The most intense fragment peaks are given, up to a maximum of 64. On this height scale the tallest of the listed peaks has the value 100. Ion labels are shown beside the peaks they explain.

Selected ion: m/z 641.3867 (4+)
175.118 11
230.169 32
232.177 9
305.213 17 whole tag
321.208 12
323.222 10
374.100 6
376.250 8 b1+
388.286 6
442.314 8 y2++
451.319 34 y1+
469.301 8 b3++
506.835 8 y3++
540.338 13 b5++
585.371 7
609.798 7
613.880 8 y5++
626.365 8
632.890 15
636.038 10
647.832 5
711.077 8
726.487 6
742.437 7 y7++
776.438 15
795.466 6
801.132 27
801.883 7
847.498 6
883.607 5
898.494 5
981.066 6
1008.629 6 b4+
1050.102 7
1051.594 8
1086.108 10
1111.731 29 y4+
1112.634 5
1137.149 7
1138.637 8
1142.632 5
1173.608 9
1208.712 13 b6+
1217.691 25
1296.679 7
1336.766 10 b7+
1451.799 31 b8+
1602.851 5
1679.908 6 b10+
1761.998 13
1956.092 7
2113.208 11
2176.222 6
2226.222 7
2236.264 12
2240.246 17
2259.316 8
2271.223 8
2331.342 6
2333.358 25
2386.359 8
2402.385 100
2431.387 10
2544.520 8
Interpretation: (+304.21)-AK(+304.21)EAAEQDVEK(+304.21)K(+304.21)
Est. probability: 0.99
Chemical formula: C88[13C]28H196N20[15N]8O34
Intensity explained: 27%
Source protein: Large ribosomal subunit protein eL13 (Rpl13, P47963)
Location: 199-210

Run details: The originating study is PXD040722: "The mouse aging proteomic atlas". The sample is from Mus musculus. The peptides come from proteins digested with trypsin. The mass spectrometer used for acquisition was Orbitrap Fusion Lumos.